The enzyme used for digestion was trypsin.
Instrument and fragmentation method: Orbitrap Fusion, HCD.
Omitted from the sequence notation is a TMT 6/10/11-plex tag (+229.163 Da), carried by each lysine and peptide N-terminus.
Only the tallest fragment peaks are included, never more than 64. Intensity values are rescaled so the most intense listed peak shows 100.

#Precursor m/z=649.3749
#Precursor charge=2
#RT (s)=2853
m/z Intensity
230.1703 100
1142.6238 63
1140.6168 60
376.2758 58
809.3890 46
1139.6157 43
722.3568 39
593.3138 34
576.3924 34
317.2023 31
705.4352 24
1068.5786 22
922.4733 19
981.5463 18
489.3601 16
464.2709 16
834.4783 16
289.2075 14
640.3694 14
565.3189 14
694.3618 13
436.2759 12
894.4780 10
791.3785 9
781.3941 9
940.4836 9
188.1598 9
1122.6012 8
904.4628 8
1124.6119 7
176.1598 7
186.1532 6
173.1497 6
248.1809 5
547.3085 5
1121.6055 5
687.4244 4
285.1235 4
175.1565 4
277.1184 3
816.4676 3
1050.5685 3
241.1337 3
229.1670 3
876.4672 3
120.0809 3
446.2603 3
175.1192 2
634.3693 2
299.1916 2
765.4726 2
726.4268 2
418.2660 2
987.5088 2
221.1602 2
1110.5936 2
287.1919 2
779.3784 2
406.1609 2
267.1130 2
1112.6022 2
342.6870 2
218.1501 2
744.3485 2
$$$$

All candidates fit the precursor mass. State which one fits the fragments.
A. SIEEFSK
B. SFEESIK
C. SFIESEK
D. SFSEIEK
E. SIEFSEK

B, SFEESIK. Matched b and y ions: 4 for A, 12 for B, 6 for C, 6 for D and 4 for E.

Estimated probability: 0.99
Peak labels: cleaved tag = 230.17 | y1+ = 376.28 | b5+ = 809.39 | b4+ = 722.36 | b3+ = 593.31 | y3+ = 576.39 | b1+ = 317.20 | y4+ = 705.44 | b6+ = 922.47 | y6+ = 981.55 | y2+ = 489.36 | b2+ = 464.27 | y5+ = 834.48 | a1+ = 289.21 | prec-H2O++ = 640.37 | a3+ = 565.32 | a4+ = 694.36 | a2+ = 436.28 | a6+ = 894.48 | b5-H2O+ = 791.38 | a5+ = 781.39 | b6-H2O+ = 904.46 | y4-H2O+ = 687.42 | int FE = 277.12 | y5-H2O+ = 816.47 | immonium F = 120.08 | b2-H2O+ = 446.26 | int FEE = 406.16